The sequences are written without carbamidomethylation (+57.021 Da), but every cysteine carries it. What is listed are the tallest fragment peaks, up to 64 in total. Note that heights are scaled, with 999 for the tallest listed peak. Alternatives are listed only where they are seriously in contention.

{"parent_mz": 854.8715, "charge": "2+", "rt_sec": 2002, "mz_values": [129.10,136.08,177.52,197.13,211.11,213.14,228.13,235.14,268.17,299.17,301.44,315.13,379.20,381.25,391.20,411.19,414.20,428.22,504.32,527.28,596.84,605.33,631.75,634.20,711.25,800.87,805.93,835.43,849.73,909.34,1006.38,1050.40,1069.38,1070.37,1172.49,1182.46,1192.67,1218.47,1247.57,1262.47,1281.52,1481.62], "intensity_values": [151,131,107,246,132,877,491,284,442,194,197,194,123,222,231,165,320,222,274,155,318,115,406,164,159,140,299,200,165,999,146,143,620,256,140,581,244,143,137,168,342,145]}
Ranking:
* INAEVLCPTCDCEK | 0.99
PTMs: only the fixed ones
Formula: C68H113N19O26S3
Share of listed intensity explained: 45%
Bonds covered: 7 of 13
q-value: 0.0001
Source protein: Integrin beta-4 isoform X1 (itgb4, A0AC58G6C8)
Precursor neutral mass: 1707.728 Da
Fragment ions: 129.10 y(1)-H2O; 211.11 b(2)-NH3; 228.13 b(2); 299.17 b(3); 315.13 int NAE; 411.19 b(4)-NH3; 414.20 int NAEV; 428.22 b(4); 527.28 b(5); 634.20 int PTCDC; 711.25 y(5); 909.34 y(7); 1069.38 y(8); 1182.46 y(9); 1281.52 y(10); 1481.62 y(12)

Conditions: Sample organism: Danio rerio. Experimental condition: material: gastrointestinal tract. Proteins were subjected to digestion with trypsin. Acquired on Q Exactive HF with HCD.